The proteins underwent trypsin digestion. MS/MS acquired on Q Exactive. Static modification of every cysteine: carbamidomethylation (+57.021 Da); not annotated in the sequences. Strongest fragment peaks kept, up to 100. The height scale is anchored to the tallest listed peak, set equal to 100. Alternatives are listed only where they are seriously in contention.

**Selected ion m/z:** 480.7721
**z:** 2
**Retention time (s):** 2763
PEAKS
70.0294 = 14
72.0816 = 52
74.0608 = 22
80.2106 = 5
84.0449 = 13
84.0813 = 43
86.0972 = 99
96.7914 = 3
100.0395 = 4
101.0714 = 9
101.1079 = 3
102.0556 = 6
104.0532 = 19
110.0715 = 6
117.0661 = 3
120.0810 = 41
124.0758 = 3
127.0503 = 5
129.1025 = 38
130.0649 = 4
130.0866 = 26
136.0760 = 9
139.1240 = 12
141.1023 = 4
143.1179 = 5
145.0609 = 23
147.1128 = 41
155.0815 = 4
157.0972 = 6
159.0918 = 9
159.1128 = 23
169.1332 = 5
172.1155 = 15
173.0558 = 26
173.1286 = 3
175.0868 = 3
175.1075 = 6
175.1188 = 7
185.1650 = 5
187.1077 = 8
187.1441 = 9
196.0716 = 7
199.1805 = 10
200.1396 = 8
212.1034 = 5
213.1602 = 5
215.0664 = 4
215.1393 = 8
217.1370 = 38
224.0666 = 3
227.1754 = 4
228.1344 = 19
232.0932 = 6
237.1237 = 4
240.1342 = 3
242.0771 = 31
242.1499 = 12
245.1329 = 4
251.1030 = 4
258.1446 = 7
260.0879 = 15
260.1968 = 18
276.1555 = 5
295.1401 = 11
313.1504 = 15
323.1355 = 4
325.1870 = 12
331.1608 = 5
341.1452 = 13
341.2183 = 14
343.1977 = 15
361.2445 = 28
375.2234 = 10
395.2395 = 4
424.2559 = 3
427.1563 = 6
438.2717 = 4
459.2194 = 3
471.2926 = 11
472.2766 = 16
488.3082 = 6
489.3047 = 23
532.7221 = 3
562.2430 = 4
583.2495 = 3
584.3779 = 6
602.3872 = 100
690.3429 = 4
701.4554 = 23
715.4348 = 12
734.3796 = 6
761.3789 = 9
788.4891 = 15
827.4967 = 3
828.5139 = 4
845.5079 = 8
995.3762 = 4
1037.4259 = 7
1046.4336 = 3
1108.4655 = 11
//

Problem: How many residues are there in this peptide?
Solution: 9 residues.

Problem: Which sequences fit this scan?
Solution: N[Deamidated]GSVLQTLK (prob. 99%)

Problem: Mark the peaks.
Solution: imm(V) at 72.0816, imm(T) at 74.0608, imm(Q-NH3) at 84.0449, imm(K-NH3) at 84.0813, imm(L/I) at 86.0972, imm(Q) at 101.0714, imm(K) at 101.1079, y(1)-H2O at 129.1025, y(1)-NH3 at 130.0866, a(2) at 145.0609, y(1) at 147.1128, internal SV-CO at 159.1128, b(2) at 173.0558, internal VL-CO at 185.1650, internal SV at 187.1077, internal TL-CO at 187.1441, internal VL at 213.1602, internal TL at 215.1393, a(3) at 232.0932, b(3)-H2O at 242.0771, internal LQ at 242.1499, b(3) at 260.0879, y(2) at 260.1968, internal LQT-H2O at 325.1870, b(4)-H2O at 341.1452, internal VLQ at 341.2183, internal LQT at 343.1977, y(3) at 361.2445, y(4)-H2O at 471.2926, y(4)-NH3 at 472.2766, y(4) at 489.3047, y(5)-H2O at 584.3779, y(5) at 602.3872, y(6) at 701.4554, y(7) at 788.4891, y(8)-H2O at 827.4967, y(8) at 845.5079

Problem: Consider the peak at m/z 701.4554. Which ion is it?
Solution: m/z 701.4554 is labelled y(6), which refers to the last 6 residues (VLQTLK), charge 1+.

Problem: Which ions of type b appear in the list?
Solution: b2 and b3.